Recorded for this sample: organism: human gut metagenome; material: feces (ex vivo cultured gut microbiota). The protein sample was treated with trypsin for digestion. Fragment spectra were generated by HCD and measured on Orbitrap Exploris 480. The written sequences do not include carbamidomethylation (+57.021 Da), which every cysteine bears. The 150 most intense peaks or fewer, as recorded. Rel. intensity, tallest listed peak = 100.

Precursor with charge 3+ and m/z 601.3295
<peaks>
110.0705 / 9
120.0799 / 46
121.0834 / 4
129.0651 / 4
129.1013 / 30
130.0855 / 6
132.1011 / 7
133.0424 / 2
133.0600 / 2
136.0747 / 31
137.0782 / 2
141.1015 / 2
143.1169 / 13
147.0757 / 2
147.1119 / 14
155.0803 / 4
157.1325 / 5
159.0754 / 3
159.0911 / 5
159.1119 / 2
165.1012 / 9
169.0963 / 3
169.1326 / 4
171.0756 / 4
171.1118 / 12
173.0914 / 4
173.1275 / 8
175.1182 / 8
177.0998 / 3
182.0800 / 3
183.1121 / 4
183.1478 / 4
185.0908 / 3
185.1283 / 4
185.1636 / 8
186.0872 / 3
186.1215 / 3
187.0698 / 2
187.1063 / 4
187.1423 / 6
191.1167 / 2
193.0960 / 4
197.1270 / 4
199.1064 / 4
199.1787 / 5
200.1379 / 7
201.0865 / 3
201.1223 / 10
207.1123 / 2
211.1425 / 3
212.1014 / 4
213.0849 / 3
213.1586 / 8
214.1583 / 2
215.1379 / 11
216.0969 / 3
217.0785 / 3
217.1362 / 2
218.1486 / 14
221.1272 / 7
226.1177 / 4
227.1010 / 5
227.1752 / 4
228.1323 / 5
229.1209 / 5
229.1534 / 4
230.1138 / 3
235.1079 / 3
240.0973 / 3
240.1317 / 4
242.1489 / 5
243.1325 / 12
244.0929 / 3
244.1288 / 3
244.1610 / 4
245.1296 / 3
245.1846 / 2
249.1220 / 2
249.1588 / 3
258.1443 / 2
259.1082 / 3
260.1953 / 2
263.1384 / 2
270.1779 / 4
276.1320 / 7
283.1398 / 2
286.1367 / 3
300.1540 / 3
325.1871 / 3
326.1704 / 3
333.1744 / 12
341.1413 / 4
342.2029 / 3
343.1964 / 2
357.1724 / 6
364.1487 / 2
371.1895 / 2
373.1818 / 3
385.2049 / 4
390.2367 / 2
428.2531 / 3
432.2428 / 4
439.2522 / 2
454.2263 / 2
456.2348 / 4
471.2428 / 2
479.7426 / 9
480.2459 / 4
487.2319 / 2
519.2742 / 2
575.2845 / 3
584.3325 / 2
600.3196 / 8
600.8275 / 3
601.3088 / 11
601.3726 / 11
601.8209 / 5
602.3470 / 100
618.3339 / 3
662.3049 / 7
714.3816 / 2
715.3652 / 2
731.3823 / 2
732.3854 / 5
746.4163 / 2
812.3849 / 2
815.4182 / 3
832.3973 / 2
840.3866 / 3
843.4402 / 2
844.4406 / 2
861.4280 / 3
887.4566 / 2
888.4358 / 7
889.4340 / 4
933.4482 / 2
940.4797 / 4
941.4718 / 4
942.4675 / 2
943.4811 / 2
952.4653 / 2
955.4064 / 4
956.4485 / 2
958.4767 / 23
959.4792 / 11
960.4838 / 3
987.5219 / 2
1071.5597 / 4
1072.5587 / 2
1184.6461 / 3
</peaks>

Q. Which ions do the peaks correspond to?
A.
  120.0799 F immonium
  129.1013 y(1)-H2O
  958.4767 y(8)
  147.1119 y(1)
  959.4792 y(8) iso1
  479.7426 y(8)^2
  276.1320 b(2)
  130.0855 y(1)-NH3
  732.3854 y(6)
  187.1063 y(3)-NH3^2
  480.2459 y(8)^2 iso1
  1071.5597 y(9)
  121.0834 F immonium iso1
  341.1413 internal PEN
  940.4797 y(8)-H2O
  960.4838 y(8) iso2
  861.4280 y(7)
  618.3339 y(5)
  259.1082 b(2)-NH3
  244.1288 y(2)-H2O
  325.1871 internal QTI-H2O
  390.2367 y(3)
  714.3816 b(6)-NH3
  1072.5587 y(9) iso1
  487.2319 b(4)-H2O
  343.1964 internal QTI
  454.2263 internal LPEN
  715.3652 y(6)-NH3
  519.2742 y(4)

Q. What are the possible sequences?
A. {"FQQTILLPENVEKDK": "99%"}

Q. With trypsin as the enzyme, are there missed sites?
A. It contains 1, located after K13.

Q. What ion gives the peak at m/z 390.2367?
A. At m/z 390.2367: y(3), corresponding to the last 3 residues (KDK), charge 1+.

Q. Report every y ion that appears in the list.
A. y1, y3, y4, y5, y6, y7, y8 and y9.